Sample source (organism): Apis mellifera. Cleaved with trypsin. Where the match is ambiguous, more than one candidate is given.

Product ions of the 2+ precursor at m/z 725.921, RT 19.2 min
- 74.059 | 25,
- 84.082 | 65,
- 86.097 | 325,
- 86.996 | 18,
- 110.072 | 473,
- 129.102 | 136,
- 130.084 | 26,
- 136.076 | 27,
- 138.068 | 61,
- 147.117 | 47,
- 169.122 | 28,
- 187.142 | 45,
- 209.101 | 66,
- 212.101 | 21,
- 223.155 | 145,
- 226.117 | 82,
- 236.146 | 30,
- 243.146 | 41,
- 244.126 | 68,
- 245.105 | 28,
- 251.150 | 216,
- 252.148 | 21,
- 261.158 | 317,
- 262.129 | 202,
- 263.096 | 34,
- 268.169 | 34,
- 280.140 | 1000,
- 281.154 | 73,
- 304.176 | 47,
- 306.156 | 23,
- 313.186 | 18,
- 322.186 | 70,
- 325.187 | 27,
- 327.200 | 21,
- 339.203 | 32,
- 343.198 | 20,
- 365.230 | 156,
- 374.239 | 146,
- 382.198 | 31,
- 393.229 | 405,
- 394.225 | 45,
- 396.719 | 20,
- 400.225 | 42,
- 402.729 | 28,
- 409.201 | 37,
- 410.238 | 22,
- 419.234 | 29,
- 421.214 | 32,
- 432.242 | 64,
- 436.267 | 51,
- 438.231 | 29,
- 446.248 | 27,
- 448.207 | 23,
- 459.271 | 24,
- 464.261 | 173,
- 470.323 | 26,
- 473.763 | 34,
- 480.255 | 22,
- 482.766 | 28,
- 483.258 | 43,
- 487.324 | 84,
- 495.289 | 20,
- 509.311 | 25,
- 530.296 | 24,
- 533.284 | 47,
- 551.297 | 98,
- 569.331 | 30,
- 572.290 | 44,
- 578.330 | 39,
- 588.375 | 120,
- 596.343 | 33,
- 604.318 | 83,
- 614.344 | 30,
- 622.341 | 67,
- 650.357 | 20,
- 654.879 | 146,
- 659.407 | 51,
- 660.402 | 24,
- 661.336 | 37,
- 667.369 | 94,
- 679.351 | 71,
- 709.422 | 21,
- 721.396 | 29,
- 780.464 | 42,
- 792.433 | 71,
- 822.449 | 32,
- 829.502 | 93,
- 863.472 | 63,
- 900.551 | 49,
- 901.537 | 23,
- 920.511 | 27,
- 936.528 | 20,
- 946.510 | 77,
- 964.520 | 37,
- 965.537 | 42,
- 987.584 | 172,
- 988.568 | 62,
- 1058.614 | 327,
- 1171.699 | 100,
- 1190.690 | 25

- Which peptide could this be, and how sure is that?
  {"AAHLASAGIATLLNK": "99%"}

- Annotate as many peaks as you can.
  imm T 74.06 | imm K-17 84.08 | imm L/I 86.10 | imm H 110.07 | y1-18 129.10 | y1-17 130.08 | y1 147.12 | int. AH 209.10 | int. HL-28 223.16 | y2-18 243.15 | y2-17 244.13 | int. HL 251.15 | a3 252.15 | y2 261.16 | b3-18 262.13 | b3 280.14 | int. AGIA 313.19 | int. AHL 322.19 | int. LASA 343.20 | a4 365.23 | y3 374.24 | b4 393.23 | b4 M+1 394.23 | b9^2+ 396.72 | b10^2+ 432.24 | a5 436.27 | b5-18 446.25 | b5 464.26 | b11-18^2+ 473.76 | b11^2+ 482.77 | y4 487.32 | b12-18^2+ 530.30 | b6-18 533.28 | b6 551.30 | y5 588.38 | b7-18 604.32 | b7 622.34 | y13^2+ 654.88 | y6 659.41 | y6 M+1 660.40 | b8-18 661.34 | b8 679.35 | b9 792.43 | y8 829.50 | b10 863.47 | y9 900.55 | a11 936.53 | b11-18 946.51 | b11 964.52 | b11 M+1 965.54 | y10 987.58 | y11 1058.61 | y12 1171.70 | b13 1190.69

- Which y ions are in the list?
  y1, y2, y3, y4, y5, y6, y8, y9, y10, y11, y12 and y13.

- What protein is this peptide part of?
  Phosphotransferase (LOC551005, A0A7M7LLV0), residues 406 to 420.

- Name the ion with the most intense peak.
  m/z 280.140 is identified as b3, representing the first 3 residues (AAH), charge 1+.